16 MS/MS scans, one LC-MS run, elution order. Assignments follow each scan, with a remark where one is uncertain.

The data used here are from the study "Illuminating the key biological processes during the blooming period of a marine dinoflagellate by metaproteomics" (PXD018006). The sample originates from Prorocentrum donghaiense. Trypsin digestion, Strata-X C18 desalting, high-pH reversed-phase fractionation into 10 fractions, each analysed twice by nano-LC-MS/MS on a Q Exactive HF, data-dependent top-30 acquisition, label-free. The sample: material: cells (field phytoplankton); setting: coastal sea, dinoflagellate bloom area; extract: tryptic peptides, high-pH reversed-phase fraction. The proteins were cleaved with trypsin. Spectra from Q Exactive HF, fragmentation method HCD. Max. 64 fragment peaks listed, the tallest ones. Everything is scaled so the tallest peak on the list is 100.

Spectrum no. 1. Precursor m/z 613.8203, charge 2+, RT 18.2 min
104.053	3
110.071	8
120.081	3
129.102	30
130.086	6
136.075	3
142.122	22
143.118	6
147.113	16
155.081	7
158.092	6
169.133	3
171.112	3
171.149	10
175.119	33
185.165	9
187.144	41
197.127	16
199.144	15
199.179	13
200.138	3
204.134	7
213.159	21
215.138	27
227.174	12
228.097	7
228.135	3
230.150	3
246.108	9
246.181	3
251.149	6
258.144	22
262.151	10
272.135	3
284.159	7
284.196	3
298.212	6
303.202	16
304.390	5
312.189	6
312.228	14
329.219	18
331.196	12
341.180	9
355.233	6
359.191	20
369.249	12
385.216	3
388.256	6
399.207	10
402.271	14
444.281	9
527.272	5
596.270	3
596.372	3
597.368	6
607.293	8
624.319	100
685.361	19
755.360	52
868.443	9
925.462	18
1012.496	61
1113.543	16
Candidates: {"ITSGIMPQHSR": "75%"}
Annotated peaks: 175.119 -> y1; 262.151 -> y2; 399.207 -> y3; 527.272 -> y4; 624.319 -> y5; 755.360 -> y6; 868.443 -> y7; 925.462 -> y8; 1012.496 -> y9; 1113.543 -> y10; 215.138 -> b2; 359.191 -> b4; 158.092 -> y1-NH3; 607.293 -> y5-NH3; 197.127 -> b2-H2O; 284.159 -> b3-H2O; 341.180 -> b4-H2O; 187.144 -> a2; 331.196 -> a4; 143.118 -> int GI-CO; 171.112 -> int GI; 228.097 -> int TSG-H2O; 246.108 -> int TSG; 258.144 -> int SGI; 104.053 -> imm. M; 110.071 -> imm. H

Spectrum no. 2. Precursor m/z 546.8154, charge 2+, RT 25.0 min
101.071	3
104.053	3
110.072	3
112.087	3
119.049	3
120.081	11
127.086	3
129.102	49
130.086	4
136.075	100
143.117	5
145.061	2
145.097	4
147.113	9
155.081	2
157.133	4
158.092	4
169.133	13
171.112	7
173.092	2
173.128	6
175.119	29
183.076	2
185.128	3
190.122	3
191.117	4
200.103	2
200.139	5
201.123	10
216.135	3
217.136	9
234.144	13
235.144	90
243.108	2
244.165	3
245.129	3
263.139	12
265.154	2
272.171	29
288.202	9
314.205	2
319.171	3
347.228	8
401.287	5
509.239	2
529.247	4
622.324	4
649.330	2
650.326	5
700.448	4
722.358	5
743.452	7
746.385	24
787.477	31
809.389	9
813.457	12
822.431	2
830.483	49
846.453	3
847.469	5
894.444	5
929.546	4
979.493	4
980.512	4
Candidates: {"YVSGNK(carb)ILR": "90%"}
Precursor error: +6.9 ppm
Annotated peaks: 175.119 -> y1; 288.202 -> y2; 401.287 -> y3; 743.452 -> y6; 830.483 -> y7; 929.546 -> y8; 263.139 -> b2; 158.092 -> y1-NH3; 813.457 -> y7-NH3; 245.129 -> b2-H2O; 235.144 -> a2; 145.061 -> int SG; 112.087 -> imm. R-NH3; 136.075 -> imm. Y

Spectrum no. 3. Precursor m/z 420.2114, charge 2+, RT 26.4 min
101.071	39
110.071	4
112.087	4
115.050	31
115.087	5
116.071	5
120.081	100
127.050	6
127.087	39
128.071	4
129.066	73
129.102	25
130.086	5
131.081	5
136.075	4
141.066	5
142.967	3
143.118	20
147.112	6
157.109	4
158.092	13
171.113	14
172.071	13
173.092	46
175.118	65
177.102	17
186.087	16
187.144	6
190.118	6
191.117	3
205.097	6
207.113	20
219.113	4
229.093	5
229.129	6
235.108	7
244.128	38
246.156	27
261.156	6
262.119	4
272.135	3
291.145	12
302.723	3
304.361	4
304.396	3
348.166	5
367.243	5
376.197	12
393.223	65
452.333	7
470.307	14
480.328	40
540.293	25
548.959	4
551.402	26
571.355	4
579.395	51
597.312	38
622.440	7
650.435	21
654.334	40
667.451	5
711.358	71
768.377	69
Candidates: {"AGGGGFFAR": "99%"}
Precursor error: -0.4 ppm; Protein match: Uncharacterized protein (PCOR1329_LOCUS46890, A0ABN9UBM1)
Annotated peaks: 175.118 -> y1; 246.156 -> y2; 393.223 -> y3; 540.293 -> y4; 597.312 -> y5; 654.334 -> y6; 711.358 -> y7; 768.377 -> y8; 129.066 -> b2; 186.087 -> b3; 157.109 -> y1-H2O; 229.129 -> y2-NH3; 376.197 -> y3-NH3; 101.071 -> a2; 158.092 -> a3; 115.050 -> int GG; 172.071 -> int GGG; 177.102 -> int GF-CO; 191.117 -> int FA-CO; 205.097 -> int GF; 219.113 -> int FA; 229.093 -> int GGGG; 262.119 -> int GGF; 112.087 -> imm. R-NH3; 120.081 -> imm. F

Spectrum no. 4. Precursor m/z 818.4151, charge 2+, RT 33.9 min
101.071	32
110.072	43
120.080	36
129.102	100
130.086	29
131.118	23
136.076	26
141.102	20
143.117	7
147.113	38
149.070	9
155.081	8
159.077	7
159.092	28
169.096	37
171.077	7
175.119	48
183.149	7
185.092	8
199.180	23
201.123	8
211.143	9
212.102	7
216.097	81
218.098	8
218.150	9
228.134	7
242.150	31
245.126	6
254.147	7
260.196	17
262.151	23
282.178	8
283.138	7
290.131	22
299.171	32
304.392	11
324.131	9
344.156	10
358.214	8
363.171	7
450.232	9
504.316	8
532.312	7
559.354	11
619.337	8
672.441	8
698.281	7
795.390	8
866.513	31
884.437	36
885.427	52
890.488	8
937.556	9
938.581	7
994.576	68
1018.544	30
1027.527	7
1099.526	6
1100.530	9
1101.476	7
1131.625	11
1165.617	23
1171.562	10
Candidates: {"WMADHGAGHLALLSR at M+1": "99%"}
Annotated peaks: 175.119 -> y1; 262.151 -> y2; 559.354 -> y5; 672.441 -> y6; 866.513 -> y8; 937.556 -> y9; 994.576 -> y10; 1131.625 -> y11; 698.281 -> b6; 245.126 -> y2-NH3; 358.214 -> y3-NH3; 290.131 -> a2; 324.131 -> int ADH; 110.072 -> imm. H; 159.092 -> imm. W

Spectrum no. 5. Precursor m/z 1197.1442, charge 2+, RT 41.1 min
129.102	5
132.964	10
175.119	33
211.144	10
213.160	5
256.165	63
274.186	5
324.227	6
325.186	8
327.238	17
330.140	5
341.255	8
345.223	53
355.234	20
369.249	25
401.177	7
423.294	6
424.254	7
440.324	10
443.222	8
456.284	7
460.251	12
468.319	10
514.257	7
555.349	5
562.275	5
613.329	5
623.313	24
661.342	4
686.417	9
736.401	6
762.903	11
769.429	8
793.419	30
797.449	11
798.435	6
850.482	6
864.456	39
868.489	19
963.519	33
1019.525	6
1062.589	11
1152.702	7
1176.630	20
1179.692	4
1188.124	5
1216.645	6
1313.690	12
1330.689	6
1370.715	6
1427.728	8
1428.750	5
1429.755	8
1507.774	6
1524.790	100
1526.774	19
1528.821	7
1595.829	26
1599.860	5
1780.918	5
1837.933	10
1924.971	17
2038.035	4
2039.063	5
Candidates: {"VGVVLSGGQAPGGHNVVAGIYDAVR at M+1": "99%"}
Protein match: Diphosphate--fructose-6-phosphate 1-phosphotransferase (PCOR1329_LOCUS67970, A0ABN9WJH3); Protein positions: 85-109
Annotated peaks: 175.119 -> y1; 274.186 -> y2; 345.223 -> y3; 460.251 -> y4; 623.313 -> y5; 736.401 -> y6; 793.419 -> y7; 864.456 -> y8; 963.519 -> y9; 1062.589 -> y10; 1176.630 -> y11; 1313.690 -> y12; 1370.715 -> y13; 1427.728 -> y14; 1524.790 -> y15; 762.903 -> y15++; 1595.829 -> y16; 1780.918 -> y18; 1837.933 -> y19; 1924.971 -> y20; 2038.035 -> y21; 1019.525 -> y21++; 256.165 -> b3; 355.234 -> b4; 468.319 -> b5; 555.349 -> b6; 797.449 -> b9; 868.489 -> b10; 1216.645 -> b14; 1330.689 -> b15; 1429.755 -> b16; 1528.821 -> b17; 1599.860 -> b18; 443.222 -> y4-NH3; 1507.774 -> y15-NH3; 850.482 -> b10-H2O; 129.102 -> a2; 327.238 -> a4; 440.324 -> a5; 1188.124 -> p-NH3++; 213.160 -> int VL; 330.140 -> int SGGQ; 369.249 -> int GVVL; 562.275 -> int PGGHNV

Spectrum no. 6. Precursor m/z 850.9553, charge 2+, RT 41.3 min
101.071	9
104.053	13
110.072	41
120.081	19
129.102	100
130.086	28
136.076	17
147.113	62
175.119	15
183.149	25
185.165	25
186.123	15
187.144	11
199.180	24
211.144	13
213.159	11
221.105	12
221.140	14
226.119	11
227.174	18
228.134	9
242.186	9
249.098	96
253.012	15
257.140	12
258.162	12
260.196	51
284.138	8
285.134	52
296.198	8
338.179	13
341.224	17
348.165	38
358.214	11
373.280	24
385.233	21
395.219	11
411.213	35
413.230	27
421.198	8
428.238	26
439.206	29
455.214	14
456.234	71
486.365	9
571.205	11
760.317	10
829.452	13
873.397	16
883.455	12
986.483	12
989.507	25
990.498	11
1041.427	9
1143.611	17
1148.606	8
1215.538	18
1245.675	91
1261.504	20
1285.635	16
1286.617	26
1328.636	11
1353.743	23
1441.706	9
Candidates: {"K(carb)FHPEEVSSMILLK": "40%"}
Annotated peaks: 147.113 -> y1; 260.196 -> y2; 373.280 -> y3; 486.365 -> y4; 1245.675 -> y11; 456.234 -> b3; 1215.538 -> b10; 1328.636 -> b11; 1441.706 -> b12; 129.102 -> y1-H2O; 130.086 -> y1-NH3; 242.186 -> y2-H2O; 439.206 -> b3-NH3; 428.238 -> a3; 358.214 -> int MIL; 455.214 -> int PEEV; 104.053 -> imm. M; 110.072 -> imm. H; 120.081 -> imm. F

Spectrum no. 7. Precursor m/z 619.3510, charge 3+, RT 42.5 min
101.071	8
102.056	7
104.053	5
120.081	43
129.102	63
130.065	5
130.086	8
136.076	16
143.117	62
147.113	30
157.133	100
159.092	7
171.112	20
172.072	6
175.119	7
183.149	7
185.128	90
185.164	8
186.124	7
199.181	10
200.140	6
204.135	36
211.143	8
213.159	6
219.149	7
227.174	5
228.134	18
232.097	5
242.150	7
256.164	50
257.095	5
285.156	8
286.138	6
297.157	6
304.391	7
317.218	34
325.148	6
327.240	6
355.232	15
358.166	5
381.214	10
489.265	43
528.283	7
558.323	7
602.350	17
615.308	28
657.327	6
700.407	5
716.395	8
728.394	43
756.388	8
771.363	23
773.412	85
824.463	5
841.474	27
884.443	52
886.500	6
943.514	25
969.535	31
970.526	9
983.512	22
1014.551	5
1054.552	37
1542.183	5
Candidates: {"KTQQELLAGLGNLGDLGK at M+1": "99%"}
Protein match: Calcineurin-like phosphoesterase domain-containing protein (PCOR1329_LOCUS47967, A0ABN9UFD0); Protein positions: 601-618
Annotated peaks: 147.113 -> y1; 204.135 -> y2; 317.218 -> y3; 489.265 -> y5; 602.350 -> y6; 716.395 -> y7; 773.412 -> y8; 886.500 -> y9; 943.514 -> y10; 1014.551 -> y11; 615.308 -> b5; 728.394 -> b6; 841.474 -> b7; 969.535 -> b9; 129.102 -> y1-H2O; 130.086 -> y1-NH3; 186.124 -> y2-H2O; 756.388 -> y8-NH3; 824.463 -> b7-NH3; 228.134 -> int GLG; 242.150 -> int LAG; 285.156 -> int LGN; 286.138 -> int LGD; 355.232 -> int LLAG; 101.071 -> imm. Q; 102.056 -> imm. E

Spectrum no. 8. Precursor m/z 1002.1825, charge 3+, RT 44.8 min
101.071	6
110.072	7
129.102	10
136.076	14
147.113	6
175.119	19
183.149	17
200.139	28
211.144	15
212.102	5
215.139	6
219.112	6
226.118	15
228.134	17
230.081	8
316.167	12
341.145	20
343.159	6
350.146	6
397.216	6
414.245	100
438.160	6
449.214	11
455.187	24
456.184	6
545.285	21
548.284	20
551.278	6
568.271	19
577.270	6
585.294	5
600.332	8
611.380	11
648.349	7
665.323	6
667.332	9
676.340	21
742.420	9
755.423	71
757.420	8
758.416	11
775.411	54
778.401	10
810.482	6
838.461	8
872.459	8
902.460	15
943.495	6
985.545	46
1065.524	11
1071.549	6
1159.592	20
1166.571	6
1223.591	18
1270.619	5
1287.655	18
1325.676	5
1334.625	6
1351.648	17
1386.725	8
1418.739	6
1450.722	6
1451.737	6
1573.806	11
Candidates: no peptide assigned

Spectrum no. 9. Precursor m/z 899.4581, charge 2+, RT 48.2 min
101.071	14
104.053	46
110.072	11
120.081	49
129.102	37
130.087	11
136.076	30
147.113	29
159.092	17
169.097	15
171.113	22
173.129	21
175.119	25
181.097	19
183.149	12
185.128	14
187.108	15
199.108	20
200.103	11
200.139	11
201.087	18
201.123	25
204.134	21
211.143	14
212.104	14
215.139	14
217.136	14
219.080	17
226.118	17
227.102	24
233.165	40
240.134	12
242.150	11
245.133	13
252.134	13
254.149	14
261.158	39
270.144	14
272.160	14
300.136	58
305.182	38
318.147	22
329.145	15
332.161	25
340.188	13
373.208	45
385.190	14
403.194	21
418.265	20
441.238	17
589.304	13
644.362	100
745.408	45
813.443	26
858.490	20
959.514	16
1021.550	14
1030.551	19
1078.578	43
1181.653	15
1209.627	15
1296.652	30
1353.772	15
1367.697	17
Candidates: {"VSMLASMGYITPEITGK": "75%"}
Annotated peaks: 147.113 -> y1; 204.134 -> y2; 305.182 -> y3; 418.265 -> y4; 644.362 -> y6; 745.408 -> y7; 858.490 -> y8; 1021.550 -> y9; 1078.578 -> y10; 1209.627 -> y11; 1296.652 -> y12; 1367.697 -> y13; 187.108 -> b2; 318.147 -> b3; 589.304 -> b6; 129.102 -> y1-H2O; 130.087 -> y1-NH3; 169.097 -> b2-H2O; 300.136 -> b3-H2O; 171.113 -> int TP-CO; 181.097 -> int TP-H2O; 185.128 -> int LA; 199.108 -> int TP; 215.139 -> int IT; 217.136 -> int ML-CO; 219.080 -> int SM; 227.102 -> int PE; 245.133 -> int ML; 254.149 -> int LAS-H2O; 272.160 -> int LAS; 332.161 -> int SML; 340.188 -> int PEI; 104.053 -> imm. M; 136.076 -> imm. Y

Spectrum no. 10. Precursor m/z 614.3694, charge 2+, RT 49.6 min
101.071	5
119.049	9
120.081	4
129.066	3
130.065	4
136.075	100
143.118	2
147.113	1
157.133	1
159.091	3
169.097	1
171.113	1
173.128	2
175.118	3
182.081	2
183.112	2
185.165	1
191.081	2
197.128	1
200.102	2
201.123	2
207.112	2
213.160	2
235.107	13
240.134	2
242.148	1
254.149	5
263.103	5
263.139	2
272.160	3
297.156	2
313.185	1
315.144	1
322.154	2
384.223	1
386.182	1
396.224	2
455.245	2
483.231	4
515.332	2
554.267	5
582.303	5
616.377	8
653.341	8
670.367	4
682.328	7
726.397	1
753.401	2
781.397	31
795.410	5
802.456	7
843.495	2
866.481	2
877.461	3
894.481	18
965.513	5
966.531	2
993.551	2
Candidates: {"ISAIAAAVAAIEK": "35%"}
Annotated peaks: 147.113 -> y1; 843.495 -> y9; 201.123 -> b2; 272.160 -> b3; 183.112 -> b2-H2O; 254.149 -> b3-H2O; 173.128 -> a2

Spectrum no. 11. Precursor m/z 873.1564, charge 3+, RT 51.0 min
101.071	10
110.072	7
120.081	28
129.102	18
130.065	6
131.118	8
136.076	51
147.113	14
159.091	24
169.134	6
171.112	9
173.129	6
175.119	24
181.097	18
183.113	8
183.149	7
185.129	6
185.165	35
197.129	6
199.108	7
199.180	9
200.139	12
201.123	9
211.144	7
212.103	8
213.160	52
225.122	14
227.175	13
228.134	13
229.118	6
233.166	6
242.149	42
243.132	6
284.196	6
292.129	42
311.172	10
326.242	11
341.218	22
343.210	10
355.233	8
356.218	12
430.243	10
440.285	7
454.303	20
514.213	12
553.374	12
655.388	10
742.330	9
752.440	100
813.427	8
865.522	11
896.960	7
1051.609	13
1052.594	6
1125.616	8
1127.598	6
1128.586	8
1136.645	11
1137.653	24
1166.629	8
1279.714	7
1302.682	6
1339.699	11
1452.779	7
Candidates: {"VILQVLGTPTEADLDWLPPKSPAR at M+1": "99%"}
Protein match: Protein kinase domain-containing protein (PCOR1329_LOCUS75577, A0ABN9XCR8); Protein positions: 150-173
Annotated peaks: 175.119 -> y1; 343.210 -> y3; 430.243 -> y4; 655.388 -> y6; 752.440 -> y7; 865.522 -> y8; 1051.609 -> y9; 1166.629 -> y10; 1279.714 -> y11; 896.960 -> y16++; 213.160 -> b2; 326.242 -> b3; 454.303 -> b4; 553.374 -> b5; 185.165 -> a2; 341.218 -> int LQV; 355.233 -> int ILQ; 514.213 -> int PTEAD; 101.071 -> imm. Q; 159.091 -> imm. W

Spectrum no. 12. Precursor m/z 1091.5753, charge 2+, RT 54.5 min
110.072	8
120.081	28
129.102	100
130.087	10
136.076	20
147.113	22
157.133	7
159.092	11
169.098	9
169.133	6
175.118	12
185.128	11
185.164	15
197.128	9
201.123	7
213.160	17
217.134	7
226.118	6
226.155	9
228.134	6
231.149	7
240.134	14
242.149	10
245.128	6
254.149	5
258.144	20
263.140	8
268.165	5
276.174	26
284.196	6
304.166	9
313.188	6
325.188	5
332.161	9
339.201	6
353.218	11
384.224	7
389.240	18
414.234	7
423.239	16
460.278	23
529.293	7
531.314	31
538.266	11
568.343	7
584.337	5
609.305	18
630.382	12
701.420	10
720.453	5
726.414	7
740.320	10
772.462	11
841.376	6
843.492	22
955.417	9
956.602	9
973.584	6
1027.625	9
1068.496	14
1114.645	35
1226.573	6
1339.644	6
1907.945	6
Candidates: {"FKFDSDTNISAIAAAVAAIEK": "75%"}
Annotated peaks: 147.113 -> y1; 389.240 -> y3; 460.278 -> y4; 531.314 -> y5; 630.382 -> y6; 701.420 -> y7; 772.462 -> y8; 843.492 -> y9; 1027.625 -> y11; 1114.645 -> y12; 276.174 -> b2; 423.239 -> b3; 538.266 -> b4; 740.320 -> b6; 841.376 -> b7; 955.417 -> b8; 1068.496 -> b9; 1226.573 -> b11; 1339.644 -> b12; 129.102 -> y1-H2O; 130.087 -> y1-NH3; 258.144 -> y2-H2O; 157.133 -> int AI-CO; 185.128 -> int AI; 201.123 -> int IS; 228.134 -> int NI; 242.149 -> int AAV; 313.188 -> int AAAV; 120.081 -> imm. F

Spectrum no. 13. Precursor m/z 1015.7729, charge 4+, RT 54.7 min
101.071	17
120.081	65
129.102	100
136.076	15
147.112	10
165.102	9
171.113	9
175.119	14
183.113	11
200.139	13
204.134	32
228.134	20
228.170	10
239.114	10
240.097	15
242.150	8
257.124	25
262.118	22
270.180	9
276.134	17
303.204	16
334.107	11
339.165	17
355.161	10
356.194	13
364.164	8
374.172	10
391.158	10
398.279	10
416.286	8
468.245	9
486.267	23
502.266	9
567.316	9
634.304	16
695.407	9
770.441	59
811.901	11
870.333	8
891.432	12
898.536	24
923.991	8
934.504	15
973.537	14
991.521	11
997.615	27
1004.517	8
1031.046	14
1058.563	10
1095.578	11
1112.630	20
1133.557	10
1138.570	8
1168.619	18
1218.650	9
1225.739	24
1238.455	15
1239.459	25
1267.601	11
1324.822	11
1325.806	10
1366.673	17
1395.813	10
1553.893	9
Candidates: {"LGVKPFEYGM(ox)EVQQVFQDGSTFSAAVLDVKPEQLVGK at M+3": "95%"}
Annotated peaks: 147.112 -> y1; 204.134 -> y2; 303.204 -> y3; 416.286 -> y4; 770.441 -> y7; 898.536 -> y8; 997.615 -> y9; 1112.630 -> y10; 1395.813 -> y13; 1553.893 -> y15; 973.537 -> y19++; 1031.046 -> y20++; 1168.619 -> y22++; 171.113 -> b2; 270.180 -> b3; 398.279 -> b4; 934.504 -> b8; 991.521 -> b9; 1138.570 -> b10; 1267.601 -> b11; 634.304 -> b11++; 1366.673 -> b12; 811.901 -> b14++; 129.102 -> y1-H2O; 200.139 -> int VQ-CO; 228.134 -> int VQ; 228.170 -> int VK; 242.150 -> int QL; 257.124 -> int QQ; 276.134 -> int FQ; 334.107 -> int GM(ox)E; 355.161 -> int PEQ; 356.194 -> int VQQ; 374.172 -> int PFE; 468.245 -> int PEQL; 502.266 -> int KPFE; 567.316 -> int PEQLV; 101.071 -> imm. Q; 120.081 -> imm. F; 136.076 -> imm. Y

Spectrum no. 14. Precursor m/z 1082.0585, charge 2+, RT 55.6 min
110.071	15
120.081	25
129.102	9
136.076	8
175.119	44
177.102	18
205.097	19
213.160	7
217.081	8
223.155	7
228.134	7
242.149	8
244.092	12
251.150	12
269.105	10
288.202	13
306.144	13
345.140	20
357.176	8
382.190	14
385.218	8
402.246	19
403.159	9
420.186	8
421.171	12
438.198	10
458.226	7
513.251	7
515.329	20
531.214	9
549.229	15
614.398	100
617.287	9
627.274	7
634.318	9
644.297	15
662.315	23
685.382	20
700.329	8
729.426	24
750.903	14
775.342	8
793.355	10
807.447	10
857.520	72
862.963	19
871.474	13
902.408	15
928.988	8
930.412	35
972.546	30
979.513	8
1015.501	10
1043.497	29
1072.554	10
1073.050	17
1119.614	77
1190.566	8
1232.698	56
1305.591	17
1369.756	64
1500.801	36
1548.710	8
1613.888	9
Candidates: {"GFTDQLMHLFDKDVLNLR at M+1": "99%"}
Protein match: Uncharacterized protein (PCOR1329_LOCUS61968, A0ABN9VYK0); Protein positions: 58-75
Annotated peaks: 175.119 -> y1; 288.202 -> y2; 402.246 -> y3; 515.329 -> y4; 614.398 -> y5; 729.426 -> y6; 857.520 -> y7; 972.546 -> y8; 1119.614 -> y9; 1232.698 -> y10; 1369.756 -> y11; 685.382 -> y11++; 1500.801 -> y12; 750.903 -> y12++; 1613.888 -> y13; 807.447 -> y13++; 871.474 -> y14++; 928.988 -> y15++; 979.513 -> y16++; 205.097 -> b2; 306.144 -> b3; 421.171 -> b4; 549.229 -> b5; 662.315 -> b6; 793.355 -> b7; 930.412 -> b8; 1043.497 -> b9; 1190.566 -> b10; 1305.591 -> b11; 1548.710 -> b13; 385.218 -> y3-NH3; 862.963 -> y14-NH3++; 403.159 -> b4-H2O; 531.214 -> b5-H2O; 644.297 -> b6-H2O; 775.342 -> b7-H2O; 513.251 -> b9-H2O++; 177.102 -> a2; 634.318 -> a6; 1015.501 -> a9; 1072.554 -> p-H2O++; 1073.050 -> p-NH3++; 213.160 -> int VL; 217.081 -> int TD; 223.155 -> int HL-CO; 228.134 -> int LN; 242.149 -> int QL; 244.092 -> int DQ; 251.150 -> int HL; 269.105 -> int MH; 345.140 -> int TDQ; 357.176 -> int DQL; 382.190 -> int LMH; 458.226 -> int TDQL; 110.071 -> imm. H; 120.081 -> imm. F

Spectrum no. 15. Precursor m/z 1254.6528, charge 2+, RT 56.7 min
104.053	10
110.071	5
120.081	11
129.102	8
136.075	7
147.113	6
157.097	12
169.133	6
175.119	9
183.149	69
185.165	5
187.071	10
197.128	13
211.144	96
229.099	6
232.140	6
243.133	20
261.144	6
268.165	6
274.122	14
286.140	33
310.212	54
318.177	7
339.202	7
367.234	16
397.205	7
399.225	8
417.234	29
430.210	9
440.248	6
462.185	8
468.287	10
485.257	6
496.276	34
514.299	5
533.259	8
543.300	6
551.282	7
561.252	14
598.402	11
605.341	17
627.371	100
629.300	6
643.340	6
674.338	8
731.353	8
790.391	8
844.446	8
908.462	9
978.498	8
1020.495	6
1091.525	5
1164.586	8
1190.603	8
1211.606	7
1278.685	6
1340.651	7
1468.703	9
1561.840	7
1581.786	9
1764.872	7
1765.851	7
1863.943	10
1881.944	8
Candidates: {"AAMMGVLGLMVHEQLGGSVPIVGEL": "75%"}
Annotated peaks: 261.144 -> y2; 417.234 -> y4; 627.371 -> y6; 274.122 -> b3; 462.185 -> b5; 561.252 -> b6; 674.338 -> b7; 731.353 -> b8; 844.446 -> b9; 1211.606 -> b12; 1340.651 -> b13; 1468.703 -> b14; 1581.786 -> b15; 1881.944 -> b19; 243.133 -> y2-H2O; 399.225 -> y4-H2O; 1764.872 -> b18-H2O; 1765.851 -> b18-NH3; 1863.943 -> b19-H2O; 533.259 -> a6; 286.140 -> int VGE; 310.212 -> int VPI; 367.234 -> int PIVG; 496.276 -> int PIVGE; 104.053 -> imm. M; 110.071 -> imm. H

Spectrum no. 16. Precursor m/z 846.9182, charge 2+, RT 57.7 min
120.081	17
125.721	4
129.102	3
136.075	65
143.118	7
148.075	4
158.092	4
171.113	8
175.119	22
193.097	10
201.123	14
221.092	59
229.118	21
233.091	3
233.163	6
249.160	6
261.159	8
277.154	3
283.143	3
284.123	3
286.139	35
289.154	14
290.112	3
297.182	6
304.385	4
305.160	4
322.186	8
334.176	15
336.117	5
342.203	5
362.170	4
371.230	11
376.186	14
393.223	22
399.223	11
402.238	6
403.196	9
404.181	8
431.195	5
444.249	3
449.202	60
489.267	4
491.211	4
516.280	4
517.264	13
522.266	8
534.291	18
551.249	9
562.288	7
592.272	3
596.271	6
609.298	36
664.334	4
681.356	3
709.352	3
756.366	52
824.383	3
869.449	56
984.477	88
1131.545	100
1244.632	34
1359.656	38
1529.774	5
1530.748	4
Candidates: no peptide assigned